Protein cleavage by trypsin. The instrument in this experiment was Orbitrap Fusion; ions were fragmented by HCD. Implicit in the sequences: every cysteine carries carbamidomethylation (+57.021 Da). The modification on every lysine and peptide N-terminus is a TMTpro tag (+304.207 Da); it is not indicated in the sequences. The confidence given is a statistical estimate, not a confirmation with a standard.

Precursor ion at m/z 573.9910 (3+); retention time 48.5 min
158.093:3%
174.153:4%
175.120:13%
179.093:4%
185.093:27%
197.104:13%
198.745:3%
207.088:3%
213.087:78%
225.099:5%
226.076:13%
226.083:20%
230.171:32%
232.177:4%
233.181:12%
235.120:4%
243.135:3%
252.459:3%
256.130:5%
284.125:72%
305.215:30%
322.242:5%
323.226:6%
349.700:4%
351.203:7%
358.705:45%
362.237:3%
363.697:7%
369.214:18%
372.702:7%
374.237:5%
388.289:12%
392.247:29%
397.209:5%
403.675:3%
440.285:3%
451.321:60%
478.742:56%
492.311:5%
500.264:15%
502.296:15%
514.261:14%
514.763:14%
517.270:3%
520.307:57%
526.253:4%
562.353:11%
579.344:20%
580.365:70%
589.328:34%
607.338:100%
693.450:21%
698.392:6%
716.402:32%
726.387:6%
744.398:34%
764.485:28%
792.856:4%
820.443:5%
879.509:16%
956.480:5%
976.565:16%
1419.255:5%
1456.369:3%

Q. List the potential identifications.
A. SQSHPDAIEK
Assignment confidence: very strong
Runners-up: none

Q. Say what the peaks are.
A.
451.321 → y1
580.365 → y2
693.450 → y3
764.485 → y4
879.509 → y5
976.565 → y6
392.247 → b1
520.307 → b2
607.338 → b3
744.398 → b4
372.702 → b4++
956.480 → b6
478.742 → b6++
514.261 → b7++
562.353 → y2-H2O
374.237 → y4-NH3++
502.296 → b2-H2O
589.328 → b3-H2O
726.387 → b4-H2O
363.697 → b4-H2O++
492.311 → a2
579.344 → a3
716.402 → a4
185.093 → int PD-CO
197.104 → int SH-CO
207.088 → int SH-H2O
213.087 → int PD
225.099 → int SH
235.120 → int HP
243.135 → int IE
284.125 → int PDA
397.209 → int PDAI
526.253 → int PDAIE
305.215 → intact tag
514.763 → b7++ 13C